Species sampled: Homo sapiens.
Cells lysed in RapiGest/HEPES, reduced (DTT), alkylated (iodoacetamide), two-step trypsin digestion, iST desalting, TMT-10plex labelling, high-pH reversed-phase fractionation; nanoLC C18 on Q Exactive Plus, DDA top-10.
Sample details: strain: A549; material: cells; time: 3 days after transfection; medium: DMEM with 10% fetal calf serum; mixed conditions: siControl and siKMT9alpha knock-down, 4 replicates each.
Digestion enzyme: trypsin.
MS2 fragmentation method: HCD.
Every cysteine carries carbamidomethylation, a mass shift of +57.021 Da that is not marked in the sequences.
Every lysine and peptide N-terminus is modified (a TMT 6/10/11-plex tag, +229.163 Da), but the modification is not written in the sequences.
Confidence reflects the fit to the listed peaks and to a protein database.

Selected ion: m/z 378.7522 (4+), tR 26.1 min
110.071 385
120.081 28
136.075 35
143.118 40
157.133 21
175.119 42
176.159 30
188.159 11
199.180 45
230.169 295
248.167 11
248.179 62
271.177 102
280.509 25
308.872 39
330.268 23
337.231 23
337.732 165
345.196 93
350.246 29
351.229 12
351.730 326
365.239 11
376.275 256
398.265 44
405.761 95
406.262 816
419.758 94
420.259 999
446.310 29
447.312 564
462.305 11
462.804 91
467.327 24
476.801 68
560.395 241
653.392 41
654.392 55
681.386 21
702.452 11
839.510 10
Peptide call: DKHILAK
Conf.: 99%
Close rivals: none
Modifications: only the fixed ones
Formula: C61[13C]12H125N14[15N]3O16
Theoretical neutral mass: 1510.9804 Da
Error: -0.5 ppm
Intensity explained: 62%
Cleavages seen: 6 of 6
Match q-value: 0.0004
Measured neutral mass: 1510.980 Da
Residues the ladder does not order: none
Interpreted peaks:
110.071	imm. H
230.169	intact tag
280.509	b3(3+)
345.196	b1
351.730	b2(2+)
376.275	y1
420.259	b3(2+)
447.312	y2
476.801	b4(2+)
560.395	y3
702.452	b2
839.510	b3